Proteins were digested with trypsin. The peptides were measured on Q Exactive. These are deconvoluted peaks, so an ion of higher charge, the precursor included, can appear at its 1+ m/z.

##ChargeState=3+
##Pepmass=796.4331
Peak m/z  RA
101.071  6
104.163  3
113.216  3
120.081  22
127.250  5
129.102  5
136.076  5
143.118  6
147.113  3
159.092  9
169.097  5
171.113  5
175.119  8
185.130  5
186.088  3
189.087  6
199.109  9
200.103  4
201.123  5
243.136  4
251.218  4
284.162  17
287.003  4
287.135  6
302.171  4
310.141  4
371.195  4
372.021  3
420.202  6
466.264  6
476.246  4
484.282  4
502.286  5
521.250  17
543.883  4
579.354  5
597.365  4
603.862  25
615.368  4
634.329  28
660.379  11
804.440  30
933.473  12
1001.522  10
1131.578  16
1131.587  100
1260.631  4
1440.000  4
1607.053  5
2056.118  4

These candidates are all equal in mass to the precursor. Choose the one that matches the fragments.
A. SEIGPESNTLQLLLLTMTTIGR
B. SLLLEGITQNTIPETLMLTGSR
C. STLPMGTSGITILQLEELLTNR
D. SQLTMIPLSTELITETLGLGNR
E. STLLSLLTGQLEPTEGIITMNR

Chosen: E (STLLSLLTGQLEPTEGIITMNR). How many b and y ions does each candidate match? 1 for A, 2 for B, 3 for C, 1 for D and 12 for E.

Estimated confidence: very strong, 99%
Fragment assignments: {"y1": 175.119, "y3": 420.202, "y4": 521.250, "y5": 634.329, "y7": 804.440, "y8": 933.473, "y10": 1131.587, "y11": 1260.631, "b2": 189.087, "b3": 302.171, "b5": 502.286, "b6": 615.368, "b3-H2O": 284.162, "b5-H2O": 484.282, "b6-H2O": 597.365, "int(GI-CO)": 143.118, "int(GI)": 171.113, "int(GQ)": 186.088, "int(PT)": 199.109, "int(LS)": 201.123, "int(LE)": 243.136, "int(TGQ)": 287.135, "int(QLE)": 371.195, "imm(Q)": 101.071}